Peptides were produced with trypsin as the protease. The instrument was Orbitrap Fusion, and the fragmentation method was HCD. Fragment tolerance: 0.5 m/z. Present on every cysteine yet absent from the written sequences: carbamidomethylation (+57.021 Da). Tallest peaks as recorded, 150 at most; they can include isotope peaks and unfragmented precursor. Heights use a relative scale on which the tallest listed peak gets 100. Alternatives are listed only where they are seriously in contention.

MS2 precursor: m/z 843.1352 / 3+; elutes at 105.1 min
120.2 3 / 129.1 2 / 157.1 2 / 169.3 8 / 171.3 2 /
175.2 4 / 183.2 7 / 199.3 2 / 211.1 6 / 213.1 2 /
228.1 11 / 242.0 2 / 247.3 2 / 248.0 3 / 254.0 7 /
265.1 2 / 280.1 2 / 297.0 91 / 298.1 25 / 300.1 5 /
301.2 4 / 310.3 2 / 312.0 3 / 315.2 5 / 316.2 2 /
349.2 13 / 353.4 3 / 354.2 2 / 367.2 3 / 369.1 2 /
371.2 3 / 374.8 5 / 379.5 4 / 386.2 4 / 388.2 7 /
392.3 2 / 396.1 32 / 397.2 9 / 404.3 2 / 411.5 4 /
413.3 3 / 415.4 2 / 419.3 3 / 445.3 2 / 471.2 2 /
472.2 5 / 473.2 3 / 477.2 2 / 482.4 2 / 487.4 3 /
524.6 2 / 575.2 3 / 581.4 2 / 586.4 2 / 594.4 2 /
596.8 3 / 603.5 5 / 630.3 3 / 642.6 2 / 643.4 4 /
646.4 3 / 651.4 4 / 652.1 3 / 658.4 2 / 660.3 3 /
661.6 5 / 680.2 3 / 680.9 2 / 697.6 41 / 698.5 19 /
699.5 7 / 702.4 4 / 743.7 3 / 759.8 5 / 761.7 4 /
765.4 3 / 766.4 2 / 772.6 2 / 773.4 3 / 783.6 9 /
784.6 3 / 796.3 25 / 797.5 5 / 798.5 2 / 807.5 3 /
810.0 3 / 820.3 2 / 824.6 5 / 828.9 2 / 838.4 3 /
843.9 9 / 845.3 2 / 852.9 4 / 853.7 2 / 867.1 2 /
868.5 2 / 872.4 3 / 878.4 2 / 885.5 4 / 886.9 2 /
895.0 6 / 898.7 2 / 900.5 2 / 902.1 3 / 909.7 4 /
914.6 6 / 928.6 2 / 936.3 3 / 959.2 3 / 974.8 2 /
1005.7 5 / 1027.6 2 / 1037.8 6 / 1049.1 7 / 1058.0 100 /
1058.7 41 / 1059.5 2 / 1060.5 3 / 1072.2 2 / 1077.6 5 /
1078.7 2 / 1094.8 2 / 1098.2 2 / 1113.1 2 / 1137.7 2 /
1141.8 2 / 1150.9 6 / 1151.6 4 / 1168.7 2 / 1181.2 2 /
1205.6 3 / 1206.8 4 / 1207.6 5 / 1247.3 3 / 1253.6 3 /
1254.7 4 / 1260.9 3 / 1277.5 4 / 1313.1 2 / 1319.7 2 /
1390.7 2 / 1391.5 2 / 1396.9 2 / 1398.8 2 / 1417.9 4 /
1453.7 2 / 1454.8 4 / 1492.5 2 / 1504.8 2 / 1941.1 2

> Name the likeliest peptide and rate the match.
[Carbamyl]-AISVPTLVLHGEDDQIVPIVAAAR
Chance of being right: 0.85
Close rivals: something unlisted (confidence 0.15)

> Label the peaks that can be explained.
175.2 -> y1, 388.2 -> y4, 487.4 -> y5, 697.6 -> y7, 349.2 -> y7^2, 1453.7 -> y14, 902.1 -> y17^2, 1058.0 -> y20^2, 1150.9 -> y22^2, 228.1 -> b2, 315.2 -> b3, 824.6 -> b8, 810.0 -> b15^2, 297.0 -> b3-H2O, 396.1 -> b4-H2O, 796.3 -> y8 or y15^2, 397.2 -> b4-H2O M+1, 698.5 -> y7 M+1